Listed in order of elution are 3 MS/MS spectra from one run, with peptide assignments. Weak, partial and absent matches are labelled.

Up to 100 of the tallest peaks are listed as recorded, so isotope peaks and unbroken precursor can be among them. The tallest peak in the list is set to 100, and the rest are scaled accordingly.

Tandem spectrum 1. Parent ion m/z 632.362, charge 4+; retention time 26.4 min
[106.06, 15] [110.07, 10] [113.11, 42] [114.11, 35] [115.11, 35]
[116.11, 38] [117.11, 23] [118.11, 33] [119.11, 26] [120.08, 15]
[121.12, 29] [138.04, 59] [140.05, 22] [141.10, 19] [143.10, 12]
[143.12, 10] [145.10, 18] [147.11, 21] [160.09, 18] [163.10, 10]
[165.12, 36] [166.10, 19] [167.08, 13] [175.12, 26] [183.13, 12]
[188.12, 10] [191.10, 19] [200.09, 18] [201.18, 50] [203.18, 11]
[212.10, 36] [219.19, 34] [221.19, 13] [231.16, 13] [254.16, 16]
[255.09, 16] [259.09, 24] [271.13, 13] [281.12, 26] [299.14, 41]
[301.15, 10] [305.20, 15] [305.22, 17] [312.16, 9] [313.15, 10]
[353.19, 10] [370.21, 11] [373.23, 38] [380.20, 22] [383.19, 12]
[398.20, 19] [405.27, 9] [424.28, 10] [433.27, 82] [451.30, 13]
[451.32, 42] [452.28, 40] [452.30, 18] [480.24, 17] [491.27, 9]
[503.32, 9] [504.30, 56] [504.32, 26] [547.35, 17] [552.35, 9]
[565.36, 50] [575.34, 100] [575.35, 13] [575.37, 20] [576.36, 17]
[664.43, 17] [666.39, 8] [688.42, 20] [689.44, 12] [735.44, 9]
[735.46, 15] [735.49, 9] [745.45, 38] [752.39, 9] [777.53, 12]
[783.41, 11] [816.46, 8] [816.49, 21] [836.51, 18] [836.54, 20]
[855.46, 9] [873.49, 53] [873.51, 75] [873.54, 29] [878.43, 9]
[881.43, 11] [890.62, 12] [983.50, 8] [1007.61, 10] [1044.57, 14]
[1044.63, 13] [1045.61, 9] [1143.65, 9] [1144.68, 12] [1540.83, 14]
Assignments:
451.32,y(1) +K[+304.2054]
565.36,y(2) +N
433.27,b(1) +[+304.2054]-Q
504.30,b(2) +A
575.34,b(3) +A
688.42,b(4) +L
745.45,b(5) +G
816.49,b(6) +A
873.51,b(7) +G
405.27,a(1)
547.35,a(3)
113.11,tag reporter
114.11,tag reporter
115.11,tag reporter
116.11,tag reporter
117.11,tag reporter
118.11,tag reporter
119.11,tag reporter
121.12,tag reporter
Hits: {"[+304.2054]-QAALGAGIPTSVIC[+57.0215]TTINK[+304.2054] selected as M+3": "98%"}
Modified residues: an iTRAQ 8-plex tag on the N-terminus, carbamidomethylation on C14 and an iTRAQ 8-plex tag on K19 | Elemental formula: C96[13C]14H191N29[15N]2O33S | Bonds covered: 9 of 18 | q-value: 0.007

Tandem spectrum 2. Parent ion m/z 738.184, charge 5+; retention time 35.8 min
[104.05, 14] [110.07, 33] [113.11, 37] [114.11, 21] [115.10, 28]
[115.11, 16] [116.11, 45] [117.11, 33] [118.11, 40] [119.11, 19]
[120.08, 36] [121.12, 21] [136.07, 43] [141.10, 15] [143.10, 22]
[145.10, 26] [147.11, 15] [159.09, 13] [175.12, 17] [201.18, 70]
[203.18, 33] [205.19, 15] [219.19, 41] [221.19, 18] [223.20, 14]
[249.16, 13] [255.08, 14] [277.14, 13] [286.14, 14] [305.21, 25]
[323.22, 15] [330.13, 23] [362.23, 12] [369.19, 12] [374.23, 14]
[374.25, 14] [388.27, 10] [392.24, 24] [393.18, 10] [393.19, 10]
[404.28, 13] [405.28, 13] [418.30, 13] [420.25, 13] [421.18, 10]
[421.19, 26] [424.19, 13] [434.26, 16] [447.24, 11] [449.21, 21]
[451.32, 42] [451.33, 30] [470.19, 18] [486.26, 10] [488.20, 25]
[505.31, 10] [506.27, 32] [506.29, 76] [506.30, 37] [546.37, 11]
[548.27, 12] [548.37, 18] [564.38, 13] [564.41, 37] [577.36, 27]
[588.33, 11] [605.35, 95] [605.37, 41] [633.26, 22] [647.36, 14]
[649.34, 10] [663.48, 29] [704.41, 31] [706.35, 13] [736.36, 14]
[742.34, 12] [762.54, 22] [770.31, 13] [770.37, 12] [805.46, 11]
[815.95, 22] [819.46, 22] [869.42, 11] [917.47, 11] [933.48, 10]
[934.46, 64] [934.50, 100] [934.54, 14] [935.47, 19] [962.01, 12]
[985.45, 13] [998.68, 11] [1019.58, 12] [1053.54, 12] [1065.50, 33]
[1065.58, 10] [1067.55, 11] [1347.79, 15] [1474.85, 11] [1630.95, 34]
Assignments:
451.32,y(1) +K[+304.2054]
564.41,y(2) +I
663.48,y(3) +V
762.54,y(4) +V
998.68,y(6) +HV
1347.79,y(9) +HPD
1630.95,y(12) +PGE
815.95,y(12)++
962.01,y(14)++ +YE
392.24,b(1) +[+304.2054]-S
506.29,b(2) +N
605.35,b(3) +V
704.41,b(4) +V
819.46,b(5) +D
934.46,b(6) +D
1065.50,b(7) +M
588.33,b(3)-NH3
577.36,a(3)
286.14,N[+0.9840]GI internal
449.21,PDHV internal
633.26,PGEHPD internal
104.05,M immonium
110.07,H immonium
113.11,tag reporter
114.11,tag reporter
115.10,tag reporter
115.11,tag reporter
116.11,tag reporter
117.11,tag reporter
118.11,tag reporter
119.11,tag reporter
121.12,tag reporter
935.47,b(6) iso1
Hits: {"[+304.2054]-SNVVDDMVNSN[+0.9840]GILYEPGEHPDHVVVIK[+304.2054] selected as M+1": "45%", "[+304.2054]-SNVVDDMVN[+0.9840]SN[+0.9840]GILYEPGEHPDHVVVIK[+304.2054]": "35%", "[+304.2054]-SNVVDDMVN[+0.9840]SNGILYEPGEHPDHVVVIK[+304.2054] selected as M+1": "10%", "something unlisted": "10%"}
Deamidation and a 13C precursor both add about 1 Da.

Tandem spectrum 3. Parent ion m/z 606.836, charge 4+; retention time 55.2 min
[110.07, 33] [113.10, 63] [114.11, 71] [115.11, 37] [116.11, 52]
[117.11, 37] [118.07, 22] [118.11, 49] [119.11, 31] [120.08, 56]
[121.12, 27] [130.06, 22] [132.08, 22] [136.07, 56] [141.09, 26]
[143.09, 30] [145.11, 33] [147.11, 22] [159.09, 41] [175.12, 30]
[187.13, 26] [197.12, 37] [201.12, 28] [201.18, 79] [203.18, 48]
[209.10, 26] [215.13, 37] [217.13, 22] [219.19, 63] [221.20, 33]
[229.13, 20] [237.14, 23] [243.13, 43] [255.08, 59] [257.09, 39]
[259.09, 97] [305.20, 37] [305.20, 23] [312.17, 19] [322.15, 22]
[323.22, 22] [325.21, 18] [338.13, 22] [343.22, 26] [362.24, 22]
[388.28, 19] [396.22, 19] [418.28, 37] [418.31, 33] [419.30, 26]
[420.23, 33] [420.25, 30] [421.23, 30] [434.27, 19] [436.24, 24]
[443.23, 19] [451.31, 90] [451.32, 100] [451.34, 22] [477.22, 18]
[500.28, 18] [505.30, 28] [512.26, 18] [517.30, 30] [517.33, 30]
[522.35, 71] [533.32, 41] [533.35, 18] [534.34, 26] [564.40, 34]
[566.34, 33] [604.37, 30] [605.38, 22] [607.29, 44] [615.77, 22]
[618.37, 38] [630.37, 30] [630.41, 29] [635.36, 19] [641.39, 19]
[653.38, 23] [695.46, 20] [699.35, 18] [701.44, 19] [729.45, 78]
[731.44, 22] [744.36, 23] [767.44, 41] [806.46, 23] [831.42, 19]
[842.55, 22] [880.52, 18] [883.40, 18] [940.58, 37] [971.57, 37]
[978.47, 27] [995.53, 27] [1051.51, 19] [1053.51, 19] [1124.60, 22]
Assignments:
451.32,y(1) +K[+304.2054]
522.35,y(2) +A
653.38,y(3) +M
533.32,b(2) +[+304.2054]-DL
630.37,b(3) +P
729.45,b(4) +V
971.57,b(6) +LE
701.44,a(4)
113.10,tag reporter
114.11,tag reporter
115.11,tag reporter
116.11,tag reporter
117.11,tag reporter
118.11,tag reporter
119.11,tag reporter
121.12,tag reporter
Hits: {"[+304.2054]-DLPVLEVELDVDEMAK[+304.2054] selected as M+1": "90%"}
Modified residues: an iTRAQ 8-plex tag on the N-terminus and an iTRAQ 8-plex tag on K16 | Elemental formula: C93[13C]14H179N23[15N]2O35S | Bonds covered: 7 of 15 | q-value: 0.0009

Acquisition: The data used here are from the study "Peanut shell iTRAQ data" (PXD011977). The sample was obtained from Arachis hypogaea. iTRAQ-labelled peptides pooled, fractionated by high-pH (pH 9.8) reversed-phase HPLC on a Prominence system, fractions analysed on a TripleTOF 5600. Sample conditions: run type: fraction series; material: shell; extract: high-pH reversed-phase peptide fraction; itraq channels: mixed treatment conditions. The proteins underwent trypsin digestion. MS used: TripleTOF 5600.